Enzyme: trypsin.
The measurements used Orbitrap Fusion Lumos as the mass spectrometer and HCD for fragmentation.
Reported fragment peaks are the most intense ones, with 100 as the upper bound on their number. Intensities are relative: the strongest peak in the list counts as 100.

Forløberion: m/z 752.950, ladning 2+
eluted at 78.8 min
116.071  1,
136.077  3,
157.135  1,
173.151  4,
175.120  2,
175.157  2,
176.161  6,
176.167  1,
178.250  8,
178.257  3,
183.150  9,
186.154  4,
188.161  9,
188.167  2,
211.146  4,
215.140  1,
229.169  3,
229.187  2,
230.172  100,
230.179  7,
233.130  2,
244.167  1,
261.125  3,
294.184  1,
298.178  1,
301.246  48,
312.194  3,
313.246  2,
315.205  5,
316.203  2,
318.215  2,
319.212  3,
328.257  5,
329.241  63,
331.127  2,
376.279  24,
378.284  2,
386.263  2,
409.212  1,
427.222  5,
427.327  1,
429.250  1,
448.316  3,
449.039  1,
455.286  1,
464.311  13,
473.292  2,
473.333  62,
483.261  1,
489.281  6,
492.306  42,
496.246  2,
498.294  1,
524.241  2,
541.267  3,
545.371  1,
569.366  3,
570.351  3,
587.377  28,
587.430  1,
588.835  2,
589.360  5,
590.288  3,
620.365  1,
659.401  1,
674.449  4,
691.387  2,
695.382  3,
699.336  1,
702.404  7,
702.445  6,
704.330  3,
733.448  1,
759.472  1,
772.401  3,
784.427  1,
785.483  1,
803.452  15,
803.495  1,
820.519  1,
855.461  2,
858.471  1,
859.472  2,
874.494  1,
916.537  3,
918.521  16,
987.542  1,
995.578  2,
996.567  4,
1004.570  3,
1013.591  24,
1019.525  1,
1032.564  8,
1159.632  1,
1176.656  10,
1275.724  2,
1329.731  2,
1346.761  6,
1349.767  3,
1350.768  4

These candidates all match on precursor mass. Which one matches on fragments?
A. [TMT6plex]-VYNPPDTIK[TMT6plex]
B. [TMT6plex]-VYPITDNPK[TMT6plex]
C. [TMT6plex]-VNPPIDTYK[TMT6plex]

Candidate B, [TMT6plex]-VYPITDNPK[TMT6plex].

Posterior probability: 99%
Peak assignments: y1 (376.279), y2 (473.333), y3 (587.377), y4 (702.404), y5 (803.452), y6 (916.537), y7 (1013.591), y8 (1176.656), y8²⁺ (588.835), b1 (329.241), b2 (492.306), b3 (589.360), b4 (702.445), b5 (803.495), b6 (918.521), b7 (1032.564), y3-H2O (569.366), y3-NH3 (570.351), y7-H2O (995.578), y7-NH3 (996.567), y7-H2O²⁺ (498.294), y8-NH3 (1159.632), b5-H2O (785.483), a1 (301.246), a2 (464.311), a4 (674.449), a7 (1004.570), int. PI-CO (183.150), int. PI (211.146), int. IT (215.140), int. YP-CO (233.130), int. YP (261.125), int. PIT-H2O (294.184), int. PIT (312.194), int. TDN (331.127), int. PITD (427.222), int. PITDN (541.267), Imm-Y (136.077), intact tag (230.172)